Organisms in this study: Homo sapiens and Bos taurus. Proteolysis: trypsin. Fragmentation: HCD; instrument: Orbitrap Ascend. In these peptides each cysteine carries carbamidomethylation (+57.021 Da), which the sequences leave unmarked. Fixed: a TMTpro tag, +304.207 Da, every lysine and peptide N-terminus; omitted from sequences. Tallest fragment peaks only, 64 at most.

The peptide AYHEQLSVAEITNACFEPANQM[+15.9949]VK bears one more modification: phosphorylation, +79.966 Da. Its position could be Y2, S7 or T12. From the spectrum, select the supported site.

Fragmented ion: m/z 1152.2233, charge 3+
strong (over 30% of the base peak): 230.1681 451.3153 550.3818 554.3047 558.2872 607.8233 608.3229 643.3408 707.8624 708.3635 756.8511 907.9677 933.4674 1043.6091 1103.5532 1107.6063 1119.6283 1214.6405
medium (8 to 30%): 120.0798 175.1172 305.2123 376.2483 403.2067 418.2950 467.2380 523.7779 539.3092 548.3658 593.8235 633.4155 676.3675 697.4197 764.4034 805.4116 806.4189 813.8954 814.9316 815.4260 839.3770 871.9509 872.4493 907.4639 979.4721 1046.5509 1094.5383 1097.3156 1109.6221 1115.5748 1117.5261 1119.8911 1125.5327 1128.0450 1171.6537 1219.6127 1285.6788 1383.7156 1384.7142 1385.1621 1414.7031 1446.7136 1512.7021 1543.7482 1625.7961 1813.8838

b5^2 at 467.2380, b3 at 676.3675 and b5 at 933.4674 can be matched with the modification on S7, but not with it on Y2. Placement on S7 fits b10^2 at 756.8511, b10 at 1512.7021 and b11 at 1625.7961; placement on T12 does not. The site is S7: AYHEQLS[+79.9663]VAEITNACFEPANQM[+15.9949]VK.

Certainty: very strong, 99%
Peak labels:
120.0798 → imm F
305.2123 → cleaved tag
376.2483 → b1
403.2067 → b4^2
451.3153 → y1
467.2380 → b5^2
523.7779 → b6^2
539.3092 → b2
550.3818 → y2
554.3047 → y7^2
558.2872 → b7-98^2
607.8233 → b8-98^2
608.3229 → b8-98^2 13C
643.3408 → b9-98^2
676.3675 → b3
697.4197 → y3
707.8624 → b10-98^2
708.3635 → b10-98^2 13C
756.8511 → b10^2
764.4034 → b11-98^2
805.4116 → b4
814.9316 → b12-98^2
815.4260 → b12-98^2 13C
871.9509 → b13-98^2
872.4493 → b13-98^2 13C
907.4639 → b14-98^2
907.9677 → b14-98^2 13C
933.4674 → b5
1043.6091 → y7-64
1046.5509 → b6
1107.6063 → y7
1115.5748 → b7-98
1125.5327 → b17-98^2
1214.6405 → b8-98
1219.6127 → y8-17
1285.6788 → b9-98
1383.7156 → y9
1384.7142 → y9 13C
1414.7031 → b10-98
1512.7021 → b10
1543.7482 → y10
1625.7961 → b11